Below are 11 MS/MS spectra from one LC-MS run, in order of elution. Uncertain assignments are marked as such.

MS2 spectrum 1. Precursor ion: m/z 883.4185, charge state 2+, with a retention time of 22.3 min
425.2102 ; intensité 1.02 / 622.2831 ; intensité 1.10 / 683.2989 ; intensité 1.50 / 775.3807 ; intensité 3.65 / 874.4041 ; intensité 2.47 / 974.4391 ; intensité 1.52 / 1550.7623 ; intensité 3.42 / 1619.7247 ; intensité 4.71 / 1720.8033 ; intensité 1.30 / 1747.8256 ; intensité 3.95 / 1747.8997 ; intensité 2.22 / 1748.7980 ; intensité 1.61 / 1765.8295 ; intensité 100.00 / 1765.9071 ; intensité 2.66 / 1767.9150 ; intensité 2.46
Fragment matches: prec = 1765.8295, b13 = 1619.7247, y12++ = 775.3807, prec-H2O++ = 874.4041, y7 = 974.4391, y5 = 683.2989, b5 = 622.2831, y3 = 425.2102
Shortlist:
* TDKNYGIYKEEYDK: 90%
Molecular formula: C79H116N18O28 | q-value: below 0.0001

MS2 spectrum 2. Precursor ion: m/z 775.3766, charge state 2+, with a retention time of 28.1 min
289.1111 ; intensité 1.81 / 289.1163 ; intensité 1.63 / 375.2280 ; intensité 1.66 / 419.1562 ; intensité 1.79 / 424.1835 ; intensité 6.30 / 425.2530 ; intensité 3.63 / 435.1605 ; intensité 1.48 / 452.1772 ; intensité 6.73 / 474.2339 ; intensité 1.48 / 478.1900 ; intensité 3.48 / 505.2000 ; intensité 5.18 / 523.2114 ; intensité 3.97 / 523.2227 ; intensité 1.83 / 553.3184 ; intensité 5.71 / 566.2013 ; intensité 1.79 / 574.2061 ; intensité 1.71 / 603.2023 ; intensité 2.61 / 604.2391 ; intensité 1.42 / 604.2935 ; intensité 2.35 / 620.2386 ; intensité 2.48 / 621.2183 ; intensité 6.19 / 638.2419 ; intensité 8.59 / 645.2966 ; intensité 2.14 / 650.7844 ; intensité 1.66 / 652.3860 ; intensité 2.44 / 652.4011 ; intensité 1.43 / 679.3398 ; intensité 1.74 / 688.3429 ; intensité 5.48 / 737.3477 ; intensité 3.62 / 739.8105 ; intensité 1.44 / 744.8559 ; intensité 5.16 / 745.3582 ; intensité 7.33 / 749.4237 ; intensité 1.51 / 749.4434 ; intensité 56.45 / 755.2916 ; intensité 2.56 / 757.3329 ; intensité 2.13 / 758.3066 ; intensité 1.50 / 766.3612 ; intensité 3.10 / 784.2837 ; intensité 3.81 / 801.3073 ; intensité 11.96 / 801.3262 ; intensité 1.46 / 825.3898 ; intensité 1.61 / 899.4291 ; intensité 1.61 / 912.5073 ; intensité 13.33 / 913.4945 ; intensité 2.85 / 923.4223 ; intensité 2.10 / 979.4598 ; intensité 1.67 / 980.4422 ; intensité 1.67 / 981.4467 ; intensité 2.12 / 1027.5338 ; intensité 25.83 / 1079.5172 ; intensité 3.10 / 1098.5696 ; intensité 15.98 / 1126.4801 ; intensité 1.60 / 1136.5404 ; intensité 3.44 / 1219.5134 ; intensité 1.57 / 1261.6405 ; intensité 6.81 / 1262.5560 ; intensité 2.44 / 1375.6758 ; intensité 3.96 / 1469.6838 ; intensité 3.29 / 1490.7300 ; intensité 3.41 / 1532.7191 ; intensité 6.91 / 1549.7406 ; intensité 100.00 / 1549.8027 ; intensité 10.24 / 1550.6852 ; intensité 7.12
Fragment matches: prec = 1549.7406, y7 = 749.4434, y9 = 1027.5338, y10 = 1098.5696, y8 = 912.5073, b7 = 801.3073, b6 = 638.2419, y11 = 1261.6405, b4 = 452.1772, a4 = 424.1835, b6-NH3 = 621.2183, y5 = 553.3184, y12++ = 688.3429, b5-H2O = 505.2000, b5 = 523.2114, y12 = 1375.6758, b7-NH3 = 784.2837, prec-H2O++ = 766.3612, b6-H2O = 620.2386, y6 = 652.3860, b12 = 1262.5560, y12-H2O++ = 679.3398, y7++ = 375.2280, b3 = 289.1163
Shortlist:
* SSNYADYPVGAHIR: 99%
Molecular formula: C68H100N20O22 | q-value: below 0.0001

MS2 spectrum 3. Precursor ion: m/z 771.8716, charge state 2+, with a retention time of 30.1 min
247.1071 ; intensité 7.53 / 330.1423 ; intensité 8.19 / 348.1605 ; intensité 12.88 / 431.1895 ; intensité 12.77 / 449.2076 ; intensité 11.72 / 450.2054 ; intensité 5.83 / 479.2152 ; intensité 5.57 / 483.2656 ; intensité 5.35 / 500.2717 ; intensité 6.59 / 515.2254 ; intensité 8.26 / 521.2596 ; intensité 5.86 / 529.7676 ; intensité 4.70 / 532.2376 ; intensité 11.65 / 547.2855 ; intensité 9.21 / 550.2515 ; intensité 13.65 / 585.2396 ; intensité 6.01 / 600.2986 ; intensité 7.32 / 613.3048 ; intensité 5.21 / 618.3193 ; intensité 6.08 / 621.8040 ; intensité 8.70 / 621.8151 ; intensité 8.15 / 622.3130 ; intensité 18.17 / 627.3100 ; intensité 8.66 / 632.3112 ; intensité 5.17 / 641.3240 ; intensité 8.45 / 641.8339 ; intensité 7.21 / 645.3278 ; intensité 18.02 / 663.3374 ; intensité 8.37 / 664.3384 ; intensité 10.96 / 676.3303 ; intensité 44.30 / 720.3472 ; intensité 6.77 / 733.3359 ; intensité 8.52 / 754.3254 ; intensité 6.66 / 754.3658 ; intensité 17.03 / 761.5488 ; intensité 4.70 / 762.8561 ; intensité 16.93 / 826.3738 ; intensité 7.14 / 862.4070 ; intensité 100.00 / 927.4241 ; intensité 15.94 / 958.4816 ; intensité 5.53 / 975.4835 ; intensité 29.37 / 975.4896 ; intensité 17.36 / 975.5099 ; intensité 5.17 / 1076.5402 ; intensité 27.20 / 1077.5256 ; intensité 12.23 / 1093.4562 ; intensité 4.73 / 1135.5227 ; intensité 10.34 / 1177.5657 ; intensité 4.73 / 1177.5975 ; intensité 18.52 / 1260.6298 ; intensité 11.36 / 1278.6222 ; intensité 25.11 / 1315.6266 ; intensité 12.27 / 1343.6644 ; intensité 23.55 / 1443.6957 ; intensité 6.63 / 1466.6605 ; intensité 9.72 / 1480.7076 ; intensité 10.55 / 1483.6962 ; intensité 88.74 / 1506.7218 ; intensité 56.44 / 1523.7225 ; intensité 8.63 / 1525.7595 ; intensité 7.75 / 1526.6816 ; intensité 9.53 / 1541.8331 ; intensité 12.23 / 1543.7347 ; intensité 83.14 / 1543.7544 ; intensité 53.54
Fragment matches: y7 = 862.4070, y6 = 676.3303, y9 = 1076.5402, y11 = 1278.6222, y10 = 1177.5975, y8 = 975.4896, b5-H2O = 550.2515, b3-H2O = 348.1605, b4-H2O = 449.2076, y11-H2O = 1260.6298, y5 = 547.2855, b6-H2O = 663.3374, b2-H2O = 247.1071, y8-NH3 = 958.4816, y9-H2O++ = 529.7676
Shortlist:
* YTTTTIWENNATK: 99%
Molecular formula: C68H103N17O24 | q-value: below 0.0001

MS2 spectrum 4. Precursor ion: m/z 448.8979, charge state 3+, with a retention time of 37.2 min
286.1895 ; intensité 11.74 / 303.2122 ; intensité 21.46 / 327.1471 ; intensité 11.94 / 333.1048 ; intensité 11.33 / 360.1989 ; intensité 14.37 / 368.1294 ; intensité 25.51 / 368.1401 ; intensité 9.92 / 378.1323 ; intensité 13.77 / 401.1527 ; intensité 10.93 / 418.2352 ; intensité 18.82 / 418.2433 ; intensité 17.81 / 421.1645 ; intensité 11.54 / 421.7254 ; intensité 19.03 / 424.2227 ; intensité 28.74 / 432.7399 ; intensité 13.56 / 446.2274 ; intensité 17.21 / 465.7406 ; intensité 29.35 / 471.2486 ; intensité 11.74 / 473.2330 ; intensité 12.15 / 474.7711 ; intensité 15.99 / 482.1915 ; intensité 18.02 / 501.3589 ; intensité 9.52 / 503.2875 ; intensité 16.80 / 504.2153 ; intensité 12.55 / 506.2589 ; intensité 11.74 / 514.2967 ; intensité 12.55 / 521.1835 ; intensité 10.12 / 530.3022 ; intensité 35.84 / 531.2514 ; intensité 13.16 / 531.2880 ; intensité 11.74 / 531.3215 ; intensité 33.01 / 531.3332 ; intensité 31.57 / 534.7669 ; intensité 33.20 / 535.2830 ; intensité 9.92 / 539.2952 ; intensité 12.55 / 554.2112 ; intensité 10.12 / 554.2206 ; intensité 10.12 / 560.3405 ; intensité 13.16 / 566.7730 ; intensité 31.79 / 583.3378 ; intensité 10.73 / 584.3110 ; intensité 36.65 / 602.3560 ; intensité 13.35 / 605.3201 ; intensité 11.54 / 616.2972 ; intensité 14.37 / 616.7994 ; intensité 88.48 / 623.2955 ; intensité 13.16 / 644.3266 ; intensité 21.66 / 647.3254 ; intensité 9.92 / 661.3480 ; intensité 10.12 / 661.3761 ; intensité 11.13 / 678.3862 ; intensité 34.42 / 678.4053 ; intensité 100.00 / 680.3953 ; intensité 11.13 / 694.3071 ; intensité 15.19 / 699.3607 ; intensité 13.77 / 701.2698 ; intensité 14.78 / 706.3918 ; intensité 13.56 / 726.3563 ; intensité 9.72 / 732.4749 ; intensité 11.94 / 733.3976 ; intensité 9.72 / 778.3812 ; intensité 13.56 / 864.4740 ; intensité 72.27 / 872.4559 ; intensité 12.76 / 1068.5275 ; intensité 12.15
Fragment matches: y6 = 864.4740, y5 = 678.3862, y8++ = 534.7669, y4 = 531.3215, y6-NH3++ = 424.2227, int YGM[Oxidation] = 368.1294, y2 = 303.2122, y3 = 418.2433, y9++ = 616.2972, y6++ = 432.7399, y4-NH3 = 514.2967, y8 = 1068.5275, y2-NH3 = 286.1895, y7++ = 506.2589, y5-NH3 = 661.3761
Shortlist:
* IYGM[Oxidation]WFIDKR: 99%
Molecular formula: C64H93N15O15S | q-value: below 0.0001 | Source protein: Gliding motility protein GldN (gldN, A0A3M7LAE5)

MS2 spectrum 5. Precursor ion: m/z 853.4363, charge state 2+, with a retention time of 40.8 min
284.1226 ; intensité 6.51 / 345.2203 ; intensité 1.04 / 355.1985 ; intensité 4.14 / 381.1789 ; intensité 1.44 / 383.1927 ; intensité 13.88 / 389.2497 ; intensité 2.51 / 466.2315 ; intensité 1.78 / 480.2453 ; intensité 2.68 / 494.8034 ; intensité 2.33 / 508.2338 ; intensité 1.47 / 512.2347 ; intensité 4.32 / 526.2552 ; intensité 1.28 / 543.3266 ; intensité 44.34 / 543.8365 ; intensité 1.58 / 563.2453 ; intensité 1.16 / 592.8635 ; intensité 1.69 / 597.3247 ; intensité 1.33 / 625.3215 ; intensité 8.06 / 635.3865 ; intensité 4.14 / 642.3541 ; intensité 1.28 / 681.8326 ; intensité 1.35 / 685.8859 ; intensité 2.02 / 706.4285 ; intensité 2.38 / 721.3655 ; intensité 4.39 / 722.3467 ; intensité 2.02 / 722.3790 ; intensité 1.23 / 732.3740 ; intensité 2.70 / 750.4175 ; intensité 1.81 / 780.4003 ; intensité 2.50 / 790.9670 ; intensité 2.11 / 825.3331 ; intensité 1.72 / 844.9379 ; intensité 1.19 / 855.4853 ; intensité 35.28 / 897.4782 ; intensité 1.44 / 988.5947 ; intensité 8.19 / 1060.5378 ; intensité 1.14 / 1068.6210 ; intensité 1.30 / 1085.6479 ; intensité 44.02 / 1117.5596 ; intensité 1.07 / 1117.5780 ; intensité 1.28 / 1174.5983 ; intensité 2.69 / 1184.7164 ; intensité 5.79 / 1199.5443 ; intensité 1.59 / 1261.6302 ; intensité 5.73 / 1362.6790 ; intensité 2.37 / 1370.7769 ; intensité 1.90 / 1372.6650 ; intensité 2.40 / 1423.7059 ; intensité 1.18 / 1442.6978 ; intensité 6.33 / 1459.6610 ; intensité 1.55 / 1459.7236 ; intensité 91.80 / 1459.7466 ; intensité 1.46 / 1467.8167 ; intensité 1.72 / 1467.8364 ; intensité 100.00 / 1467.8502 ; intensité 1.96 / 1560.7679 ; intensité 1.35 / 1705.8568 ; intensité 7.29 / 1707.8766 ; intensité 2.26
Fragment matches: y13 = 1459.7236, prec = 1705.8568, y13-NH3 = 1442.6978, y11 = 1261.6302, y13-H2O++ = 721.3655, y5 = 635.3865, y10 = 1174.5983, y3 = 389.2497, y12 = 1362.6790, y6 = 750.4175, y7 = 897.4782, y12++ = 681.8326, int PTSGGY = 563.2453, y8 = 1060.5378, y9 = 1117.5596
Shortlist:
* FVPTSGGYFDFVKNK: 99%
Molecular formula: C82H116N18O22 | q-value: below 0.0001 | Source protein: RHS repeat-associated core domain-containing protein (D1632_15395, A0A3M7L9P9)

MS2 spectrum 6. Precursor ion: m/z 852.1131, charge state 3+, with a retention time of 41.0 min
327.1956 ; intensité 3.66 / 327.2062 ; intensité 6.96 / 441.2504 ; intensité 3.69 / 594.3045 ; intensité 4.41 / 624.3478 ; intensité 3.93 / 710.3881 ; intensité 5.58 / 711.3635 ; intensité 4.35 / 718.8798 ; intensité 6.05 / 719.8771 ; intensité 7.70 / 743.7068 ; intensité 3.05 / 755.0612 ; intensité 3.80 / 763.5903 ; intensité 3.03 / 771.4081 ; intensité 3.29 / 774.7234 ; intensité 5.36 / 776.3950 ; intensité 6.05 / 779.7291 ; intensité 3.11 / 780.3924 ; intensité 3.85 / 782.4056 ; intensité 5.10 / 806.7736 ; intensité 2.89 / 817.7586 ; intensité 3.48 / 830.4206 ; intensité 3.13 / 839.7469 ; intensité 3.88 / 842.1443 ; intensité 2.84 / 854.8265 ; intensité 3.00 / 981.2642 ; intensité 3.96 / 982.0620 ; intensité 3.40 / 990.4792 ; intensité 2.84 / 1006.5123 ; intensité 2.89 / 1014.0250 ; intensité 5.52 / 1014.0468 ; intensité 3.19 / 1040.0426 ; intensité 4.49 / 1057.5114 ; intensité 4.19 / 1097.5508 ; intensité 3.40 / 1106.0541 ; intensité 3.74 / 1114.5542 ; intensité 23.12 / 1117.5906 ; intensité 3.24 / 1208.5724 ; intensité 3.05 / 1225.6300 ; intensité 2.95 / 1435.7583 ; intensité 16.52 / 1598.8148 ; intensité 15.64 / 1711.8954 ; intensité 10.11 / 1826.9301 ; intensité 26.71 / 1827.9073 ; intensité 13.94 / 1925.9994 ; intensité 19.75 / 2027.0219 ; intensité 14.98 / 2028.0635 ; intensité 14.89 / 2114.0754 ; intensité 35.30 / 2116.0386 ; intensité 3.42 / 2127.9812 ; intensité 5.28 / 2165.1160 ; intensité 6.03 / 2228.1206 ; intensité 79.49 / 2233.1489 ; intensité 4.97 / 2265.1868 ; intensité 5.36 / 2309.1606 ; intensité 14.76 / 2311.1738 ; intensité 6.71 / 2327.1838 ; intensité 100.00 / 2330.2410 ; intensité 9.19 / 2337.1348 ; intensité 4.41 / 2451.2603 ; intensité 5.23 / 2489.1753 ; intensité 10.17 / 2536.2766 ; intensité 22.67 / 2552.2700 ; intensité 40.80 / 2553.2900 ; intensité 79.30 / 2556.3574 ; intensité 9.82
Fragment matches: y21 = 2327.1838, y20 = 2228.1206, y19 = 2114.0754, y16 = 1826.9301, y20++ = 1114.5542, y17 = 1925.9994, y13 = 1435.7583, y14 = 1598.8148, y18 = 2027.0219, y21-H2O = 2309.1606, y15 = 1711.8954, b3 = 327.2062, b7-H2O = 710.3881, y18++ = 1014.0250, b7-NH3 = 711.3635, y20-NH3++ = 1106.0541, b4 = 441.2504, b20++ = 1117.5906, y9-H2O = 1006.5123
Shortlist:
* NIVNSTVDIYPSQVKDVM[Oxidation]TISSK: 90%
Molecular formula: C110H184N28O39S | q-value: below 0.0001 | Source protein: T9SS C-terminal target domain-containing protein (D1632_17680, A0A3M7L6A9)

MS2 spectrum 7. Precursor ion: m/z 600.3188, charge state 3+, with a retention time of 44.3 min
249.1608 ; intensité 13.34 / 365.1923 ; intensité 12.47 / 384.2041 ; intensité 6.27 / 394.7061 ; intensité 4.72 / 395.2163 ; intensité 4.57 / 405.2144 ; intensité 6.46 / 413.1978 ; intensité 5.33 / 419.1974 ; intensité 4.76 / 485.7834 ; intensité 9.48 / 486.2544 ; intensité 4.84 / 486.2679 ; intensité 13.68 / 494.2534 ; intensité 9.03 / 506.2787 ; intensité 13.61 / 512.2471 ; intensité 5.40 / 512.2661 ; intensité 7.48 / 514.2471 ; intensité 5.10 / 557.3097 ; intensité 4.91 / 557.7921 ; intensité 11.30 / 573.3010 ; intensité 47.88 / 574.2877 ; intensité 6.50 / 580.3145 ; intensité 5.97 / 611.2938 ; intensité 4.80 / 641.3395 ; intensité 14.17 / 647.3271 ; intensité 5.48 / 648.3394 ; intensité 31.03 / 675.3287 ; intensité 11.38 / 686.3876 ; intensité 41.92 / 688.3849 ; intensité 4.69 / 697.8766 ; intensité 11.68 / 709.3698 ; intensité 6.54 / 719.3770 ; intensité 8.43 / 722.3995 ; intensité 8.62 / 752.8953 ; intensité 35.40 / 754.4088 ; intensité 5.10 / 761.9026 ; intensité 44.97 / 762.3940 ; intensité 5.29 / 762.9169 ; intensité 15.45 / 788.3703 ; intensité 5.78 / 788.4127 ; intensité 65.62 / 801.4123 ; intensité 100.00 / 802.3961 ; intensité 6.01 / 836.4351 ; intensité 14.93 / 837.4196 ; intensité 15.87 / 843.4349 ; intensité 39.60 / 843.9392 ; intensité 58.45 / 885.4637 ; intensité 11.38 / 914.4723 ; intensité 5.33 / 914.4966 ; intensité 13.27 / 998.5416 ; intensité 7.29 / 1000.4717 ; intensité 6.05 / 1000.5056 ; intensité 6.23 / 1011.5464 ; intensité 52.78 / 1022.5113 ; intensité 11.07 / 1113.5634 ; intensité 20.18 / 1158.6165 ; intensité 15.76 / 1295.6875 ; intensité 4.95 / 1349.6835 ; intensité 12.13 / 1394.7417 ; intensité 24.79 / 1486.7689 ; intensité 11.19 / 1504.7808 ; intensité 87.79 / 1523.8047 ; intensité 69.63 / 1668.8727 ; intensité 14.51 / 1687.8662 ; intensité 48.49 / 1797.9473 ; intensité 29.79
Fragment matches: y7 = 801.4123, y13-H2O = 1504.7808, b6 = 788.4127, y14++ 13C = 843.9392, y9 = 1011.5464, y5 = 573.3010, y13++ = 761.9026, y6 = 686.3876, y14++ = 843.4349, y13-H2O++ = 752.8953, y11++ = 648.3394, y12 = 1394.7417, b9 = 1113.5634, y10 = 1158.6165, b5 = 641.3395, y4 = 486.2679, y9++ = 506.2787, a2 = 249.1608, y8 = 914.4966, int QVH = 365.1923, y12++ = 697.8766, b7 = 885.4637, int QVHF = 512.2661, b8 = 998.5416, b3 = 405.2144, int VHF = 384.2041, y11 = 1295.6875, b6++ = 394.7061
Shortlist:
* IYQVHFPIDISNQPK: 99%
Molecular formula: C84H127N21O23 | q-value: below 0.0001 | Source protein: T9SS C-terminal target domain-containing protein (D1632_04245, A0A3M7LGH3)

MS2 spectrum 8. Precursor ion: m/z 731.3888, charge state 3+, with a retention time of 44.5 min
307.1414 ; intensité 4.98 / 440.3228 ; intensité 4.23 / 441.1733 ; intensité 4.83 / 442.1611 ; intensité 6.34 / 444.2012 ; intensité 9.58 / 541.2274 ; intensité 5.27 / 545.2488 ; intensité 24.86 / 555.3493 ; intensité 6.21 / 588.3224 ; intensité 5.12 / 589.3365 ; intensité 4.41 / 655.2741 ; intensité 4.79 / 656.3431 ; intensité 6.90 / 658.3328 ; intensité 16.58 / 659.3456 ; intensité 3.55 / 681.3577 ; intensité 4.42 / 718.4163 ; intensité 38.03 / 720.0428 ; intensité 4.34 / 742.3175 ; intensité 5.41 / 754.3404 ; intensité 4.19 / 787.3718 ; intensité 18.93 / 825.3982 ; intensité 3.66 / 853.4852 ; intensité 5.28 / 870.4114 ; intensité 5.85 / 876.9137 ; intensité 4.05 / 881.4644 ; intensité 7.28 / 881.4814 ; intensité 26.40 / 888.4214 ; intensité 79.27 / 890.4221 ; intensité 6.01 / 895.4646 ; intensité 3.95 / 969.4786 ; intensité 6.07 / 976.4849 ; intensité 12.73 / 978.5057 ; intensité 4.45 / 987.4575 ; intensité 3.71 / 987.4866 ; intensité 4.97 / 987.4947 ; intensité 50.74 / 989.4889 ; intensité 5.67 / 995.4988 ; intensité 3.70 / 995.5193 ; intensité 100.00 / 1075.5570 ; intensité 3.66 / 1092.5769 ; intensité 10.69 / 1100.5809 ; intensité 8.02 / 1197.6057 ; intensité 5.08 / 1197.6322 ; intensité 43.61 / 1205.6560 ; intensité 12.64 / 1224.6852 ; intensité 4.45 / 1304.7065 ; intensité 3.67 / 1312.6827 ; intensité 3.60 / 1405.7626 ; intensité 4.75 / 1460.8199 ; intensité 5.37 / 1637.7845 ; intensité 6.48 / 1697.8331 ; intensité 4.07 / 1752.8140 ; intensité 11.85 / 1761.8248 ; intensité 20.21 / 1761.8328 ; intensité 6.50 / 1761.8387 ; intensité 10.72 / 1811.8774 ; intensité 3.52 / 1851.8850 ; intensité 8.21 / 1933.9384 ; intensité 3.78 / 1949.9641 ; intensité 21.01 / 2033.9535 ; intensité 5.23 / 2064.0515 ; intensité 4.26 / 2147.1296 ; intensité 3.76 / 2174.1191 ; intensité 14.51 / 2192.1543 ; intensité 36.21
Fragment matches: b8 = 995.5193, y7 = 888.4214, y8 = 987.4947, y10 = 1197.6322, b6 = 718.4163, b7 = 881.4814, y4 = 545.2488, y6 = 787.3718, y5 = 658.3328, b10 = 1205.6560, y14 = 1752.8140, b9 = 1092.5769, y3 = 444.2012, y15 = 1851.8850, y9 = 1100.5809, y11++ = 656.3431, y13 = 1637.7845, int DYY = 442.1611, b5 = 555.3493, y8-H2O = 969.4786, y7-H2O = 870.4114, a7 = 853.4852, int VDYY = 541.2274, y2 = 307.1414, int YYN = 441.1733, b12 = 1405.7626, b8-NH3 = 978.5057, y17 = 2064.0515, b4 = 440.3228, y14++ = 876.9137, y16-NH3 = 1933.9384, b11 = 1304.7065, b9-NH3 = 1075.5570
Shortlist:
* KIVVDYYNPLVTEITHC[Carbamidomethyl]K: 99%
Molecular formula: C100H158N24O29S | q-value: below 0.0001

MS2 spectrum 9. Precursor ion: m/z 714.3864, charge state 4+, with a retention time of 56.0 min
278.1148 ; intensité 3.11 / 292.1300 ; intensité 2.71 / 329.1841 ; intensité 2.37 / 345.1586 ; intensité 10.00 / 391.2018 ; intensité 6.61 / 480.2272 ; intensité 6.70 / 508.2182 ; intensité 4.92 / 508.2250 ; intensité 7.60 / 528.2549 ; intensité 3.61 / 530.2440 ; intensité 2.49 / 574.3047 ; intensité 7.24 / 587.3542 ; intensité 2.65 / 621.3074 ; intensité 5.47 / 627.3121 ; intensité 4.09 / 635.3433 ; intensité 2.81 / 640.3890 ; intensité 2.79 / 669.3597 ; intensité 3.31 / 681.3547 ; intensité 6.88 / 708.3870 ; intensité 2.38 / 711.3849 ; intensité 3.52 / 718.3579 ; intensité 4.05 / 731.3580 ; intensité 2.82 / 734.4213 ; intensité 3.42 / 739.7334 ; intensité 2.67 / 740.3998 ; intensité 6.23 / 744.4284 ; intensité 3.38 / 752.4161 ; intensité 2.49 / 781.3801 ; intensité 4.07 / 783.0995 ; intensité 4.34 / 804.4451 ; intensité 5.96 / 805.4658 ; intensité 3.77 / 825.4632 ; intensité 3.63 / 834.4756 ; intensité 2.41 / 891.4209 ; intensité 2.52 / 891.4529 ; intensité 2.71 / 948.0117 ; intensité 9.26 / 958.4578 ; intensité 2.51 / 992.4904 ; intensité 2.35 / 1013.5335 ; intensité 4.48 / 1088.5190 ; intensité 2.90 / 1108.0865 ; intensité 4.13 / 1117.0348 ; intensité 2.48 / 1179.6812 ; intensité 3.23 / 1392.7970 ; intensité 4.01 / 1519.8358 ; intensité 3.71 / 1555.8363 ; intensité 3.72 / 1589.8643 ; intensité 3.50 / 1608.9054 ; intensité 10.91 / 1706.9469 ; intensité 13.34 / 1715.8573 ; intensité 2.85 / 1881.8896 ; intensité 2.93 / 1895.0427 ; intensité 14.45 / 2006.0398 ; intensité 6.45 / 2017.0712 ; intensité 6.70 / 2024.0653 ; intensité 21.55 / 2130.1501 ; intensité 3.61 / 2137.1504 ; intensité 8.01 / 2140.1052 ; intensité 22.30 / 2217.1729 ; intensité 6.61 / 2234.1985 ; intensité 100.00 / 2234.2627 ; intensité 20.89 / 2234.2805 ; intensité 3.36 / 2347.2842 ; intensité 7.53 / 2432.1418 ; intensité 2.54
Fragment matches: y20 = 2234.1985, y18 = 2024.0653, y17 = 1895.0427, y15 = 1706.9469, b3 = 345.1586, y17++ = 948.0117, y19 = 2137.1504, b4 = 508.2250, y21 = 2347.2842, a4 = 480.2272, y20-NH3 = 2217.1729, y18-H2O = 2006.0398, y14++ = 804.4451, b5 = 621.3074, y21+++ = 783.0995, b6 = 718.3579, y12 = 1392.7970, y6 = 711.3849, y14-H2O = 1589.8643, y10 = 1179.6812, int NY = 278.1148, y13-NH3++ = 752.4161, y3-H2O = 329.1841
Shortlist:
* MVNYIPIEGMVSQNVLNKIHNIEAK: 90%
Molecular formula: C126H208N34O37S2 | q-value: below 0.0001 | Source protein: DUF4403 family protein (D1632_02545, A0A3M7LI18)

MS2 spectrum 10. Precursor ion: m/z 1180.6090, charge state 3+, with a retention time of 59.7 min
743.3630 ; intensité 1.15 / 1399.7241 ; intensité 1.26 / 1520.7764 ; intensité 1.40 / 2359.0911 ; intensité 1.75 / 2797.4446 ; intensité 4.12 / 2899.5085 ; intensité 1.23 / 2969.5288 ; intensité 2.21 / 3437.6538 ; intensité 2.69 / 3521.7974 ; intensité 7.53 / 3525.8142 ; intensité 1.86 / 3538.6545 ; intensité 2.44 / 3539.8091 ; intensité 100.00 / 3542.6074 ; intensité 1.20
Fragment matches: prec = 3539.8091, y24 = 2797.4446, y26 = 2969.5288, y27++ = 1520.7764, b9 = 743.3630
Shortlist:
* GLGNGTAATPFIVTNEITDSYTVLPGDDYIRLR: 60%

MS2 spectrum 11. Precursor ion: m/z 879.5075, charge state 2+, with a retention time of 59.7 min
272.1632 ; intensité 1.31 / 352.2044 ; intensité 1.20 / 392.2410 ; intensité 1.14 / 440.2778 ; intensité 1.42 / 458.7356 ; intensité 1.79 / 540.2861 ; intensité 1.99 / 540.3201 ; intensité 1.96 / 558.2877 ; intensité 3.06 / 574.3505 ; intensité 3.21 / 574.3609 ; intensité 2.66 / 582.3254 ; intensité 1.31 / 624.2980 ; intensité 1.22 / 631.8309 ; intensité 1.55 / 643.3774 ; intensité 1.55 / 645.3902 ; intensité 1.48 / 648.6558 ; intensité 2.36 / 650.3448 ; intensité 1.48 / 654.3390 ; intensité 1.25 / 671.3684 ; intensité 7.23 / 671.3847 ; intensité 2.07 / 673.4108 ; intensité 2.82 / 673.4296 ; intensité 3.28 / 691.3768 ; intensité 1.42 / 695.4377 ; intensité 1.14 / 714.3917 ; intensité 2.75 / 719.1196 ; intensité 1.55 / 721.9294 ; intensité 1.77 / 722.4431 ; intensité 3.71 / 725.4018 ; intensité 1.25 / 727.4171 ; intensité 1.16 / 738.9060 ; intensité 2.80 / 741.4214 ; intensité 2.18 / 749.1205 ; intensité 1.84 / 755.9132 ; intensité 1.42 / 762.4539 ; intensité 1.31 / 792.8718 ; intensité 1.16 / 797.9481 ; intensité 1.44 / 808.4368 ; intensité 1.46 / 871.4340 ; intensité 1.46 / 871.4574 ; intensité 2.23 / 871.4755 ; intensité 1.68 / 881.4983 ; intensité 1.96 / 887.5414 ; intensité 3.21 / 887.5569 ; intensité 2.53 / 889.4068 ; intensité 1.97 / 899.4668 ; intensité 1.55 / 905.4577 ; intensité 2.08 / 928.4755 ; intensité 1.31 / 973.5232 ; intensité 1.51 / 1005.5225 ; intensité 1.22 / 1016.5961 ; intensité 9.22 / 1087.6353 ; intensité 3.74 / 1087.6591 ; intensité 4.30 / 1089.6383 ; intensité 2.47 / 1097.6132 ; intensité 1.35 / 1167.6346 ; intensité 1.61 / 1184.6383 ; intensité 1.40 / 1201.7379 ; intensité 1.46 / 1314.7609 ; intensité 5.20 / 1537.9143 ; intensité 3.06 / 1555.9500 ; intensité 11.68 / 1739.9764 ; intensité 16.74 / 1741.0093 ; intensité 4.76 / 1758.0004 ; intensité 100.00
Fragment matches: prec = 1758.0004, y14 = 1555.9500, y9 = 1016.5961, b6 = 671.3684, y12 = 1314.7609, y10 = 1087.6353, y6 = 673.4296, b5 = 558.2877, y14-H2O = 1537.9143, y5 = 574.3609, y8 = 887.5569, b8 = 871.4574, b5-H2O = 540.2861, y13++ = 721.9294, b11-NH3 = 1167.6346, a6 = 643.3774, b15-NH3++ = 797.9481, b11 = 1184.6383, b6-NH3 = 654.3390
Shortlist:
* SDLKNLAETLVNLTVK: 99%
Molecular formula: C77H136N20O26 | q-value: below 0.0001 | Source protein: Large ribosomal subunit protein bL12 (rplL, A0A3M7L5P5)

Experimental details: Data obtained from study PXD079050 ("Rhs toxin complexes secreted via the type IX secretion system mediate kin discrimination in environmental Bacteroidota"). The sample comes from Chryseobacterium nematophagum. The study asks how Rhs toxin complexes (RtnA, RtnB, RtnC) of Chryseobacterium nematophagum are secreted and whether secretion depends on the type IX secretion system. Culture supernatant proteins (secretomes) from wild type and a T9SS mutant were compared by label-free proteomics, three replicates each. The sample: material: culture supernatant (secreted proteins); genotype: wild type; time: overnight culture; extract: TCA precipitation. The peptides come from proteins digested with trypsin. Mass spectrometer: timsTOF HT.